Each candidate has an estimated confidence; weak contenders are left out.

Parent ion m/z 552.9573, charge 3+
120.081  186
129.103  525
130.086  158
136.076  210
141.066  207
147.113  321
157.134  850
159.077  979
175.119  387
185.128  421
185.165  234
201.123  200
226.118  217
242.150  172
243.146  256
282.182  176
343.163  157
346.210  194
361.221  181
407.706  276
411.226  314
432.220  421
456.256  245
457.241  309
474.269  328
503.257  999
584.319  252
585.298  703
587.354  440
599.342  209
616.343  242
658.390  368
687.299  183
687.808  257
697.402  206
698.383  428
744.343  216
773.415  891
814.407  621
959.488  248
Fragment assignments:
* 773.415 = y7+
* 585.298 = b5+
* 129.103 = y1-H2O+
* 587.354 = y5+
* 698.383 = b6+
* 658.390 = y6+
* 474.269 = y4+
* 147.113 = y1+
* 457.241 = y4-NH3+
* 243.146 = b2+
* 959.488 = y8+
* 456.256 = y4-H2O+
* 226.118 = b2-NH3+
* 201.123 = y2-NH3+
* 346.210 = y3+
* 130.086 = y1-NH3+
* 343.163 = int LND
Shortlist:
1) NKLNDLE[Carbamidomethyl]DALQQAK (fairly confident, 90%)
PTMs: carbamidomethylation on E7
Monoisotopic mass: 1655.8479 Da
Precursor mass error: +1.3 ppm
Intensity explained: 42%
Backbone bonds with an ion: 9 of 13
From protein: Keratin, type II cytoskeletal 1 (KRT1, P04264)
Protein positions: 442-455
Protein's organism: Homo sapiens
Order not fixed by the main ion series: N1-K2, L3-D5, Q12-A13

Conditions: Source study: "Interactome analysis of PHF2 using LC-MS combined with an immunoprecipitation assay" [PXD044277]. Taxonomy: Homo sapiens. Sample details: strain: HepG2; material: cells; genotype: overexpression of Flag/SBP-tagged PHF2; extract: anti-Flag affinity pull-down; treatment: bait: Flag/SBP-PHF2. Digestion of the proteins employed trypsin. Note that the data were acquired on Q Exactive with HCD fragmentation.